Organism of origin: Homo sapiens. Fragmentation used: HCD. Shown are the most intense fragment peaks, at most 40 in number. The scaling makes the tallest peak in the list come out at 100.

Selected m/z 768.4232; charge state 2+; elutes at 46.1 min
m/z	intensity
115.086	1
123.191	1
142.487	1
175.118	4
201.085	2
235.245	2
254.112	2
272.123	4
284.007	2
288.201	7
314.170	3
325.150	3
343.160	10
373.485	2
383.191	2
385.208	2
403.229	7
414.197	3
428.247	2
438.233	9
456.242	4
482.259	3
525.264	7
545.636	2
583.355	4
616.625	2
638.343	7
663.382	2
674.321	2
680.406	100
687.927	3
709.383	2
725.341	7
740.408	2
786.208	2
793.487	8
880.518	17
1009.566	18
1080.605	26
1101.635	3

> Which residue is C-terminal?
R = arginine.

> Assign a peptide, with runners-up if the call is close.
  EAAALAESLPPPTLR: 0.99

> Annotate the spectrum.
175.118 (y1), 288.201 (y2), 583.355 (y5), 680.406 (y6), 793.487 (y7), 880.518 (y8), 1009.566 (y9), 1080.605 (y10), 201.085 (b2), 272.123 (b3), 343.160 (b4), 456.242 (b5), 663.382 (y6-NH3), 254.112 (b3-H2O), 325.150 (b4-H2O), 438.233 (b5-H2O), 725.341 (b8-H2O), 428.247 (a5), 314.170 (LAE internal), 385.208 (ALAE internal)

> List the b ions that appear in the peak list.
b2, b3, b4 and b5.